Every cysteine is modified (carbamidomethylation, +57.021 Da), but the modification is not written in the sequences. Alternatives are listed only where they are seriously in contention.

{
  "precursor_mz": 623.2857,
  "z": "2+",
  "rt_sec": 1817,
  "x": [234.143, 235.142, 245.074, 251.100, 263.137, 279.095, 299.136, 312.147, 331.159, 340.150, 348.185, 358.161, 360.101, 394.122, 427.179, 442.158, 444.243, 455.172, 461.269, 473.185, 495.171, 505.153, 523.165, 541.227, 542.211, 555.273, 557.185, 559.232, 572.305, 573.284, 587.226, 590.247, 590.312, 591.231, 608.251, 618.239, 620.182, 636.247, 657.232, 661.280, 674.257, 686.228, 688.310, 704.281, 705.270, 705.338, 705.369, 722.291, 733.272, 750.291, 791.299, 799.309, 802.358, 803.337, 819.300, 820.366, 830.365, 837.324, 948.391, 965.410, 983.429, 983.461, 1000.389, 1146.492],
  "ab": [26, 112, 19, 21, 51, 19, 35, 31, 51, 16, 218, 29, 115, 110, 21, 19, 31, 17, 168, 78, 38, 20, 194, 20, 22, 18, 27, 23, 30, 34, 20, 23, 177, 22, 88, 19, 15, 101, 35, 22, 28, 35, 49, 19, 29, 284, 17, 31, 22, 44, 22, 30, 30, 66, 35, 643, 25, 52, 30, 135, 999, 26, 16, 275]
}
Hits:
1. VYYDDELNSK: very high
Elemental formula: C55H80N12O21
Calculated monoisotopic mass: 1244.5561 Da
Precursor mass error: +0.6 ppm
Explained intensity: 80%
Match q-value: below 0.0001
Observed mass: 1244.557 Da
Identified fragments:
y2+ 234.143
a2+ 235.142
int(DE) 245.074
int(YD-CO) 251.100
b2+ 263.137
int(YD) 279.095
y3-NH3+ 331.159
int(DEL-H2O) 340.150
y3+ 348.185
int(DEL) 358.161
int(DDE) 360.101
int(YDD) 394.122
int(YYD) 442.158
y4-NH3+ 444.243
y4+ 461.269
int(DDEL) 473.185
int(YDDE) 523.165
b4+ 541.227
int(YYDD) 557.185
y5-H2O+ 572.305
y5-NH3+ 573.284
y5+ 590.312
y6-NH3+ 688.310
y6+ 705.338
y7-H2O+ 802.358
y7-NH3+ 803.337
y7+ 820.366
y8-H2O+ 965.410
y8+ 983.429
y9+ 1146.492

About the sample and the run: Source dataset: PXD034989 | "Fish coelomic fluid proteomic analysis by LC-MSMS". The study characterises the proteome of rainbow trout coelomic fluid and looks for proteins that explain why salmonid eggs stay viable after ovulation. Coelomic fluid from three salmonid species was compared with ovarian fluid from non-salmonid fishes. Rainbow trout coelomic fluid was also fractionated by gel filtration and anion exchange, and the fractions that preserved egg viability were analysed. The digesting enzyme was trypsin. The measurements were made on timsTOF Pro.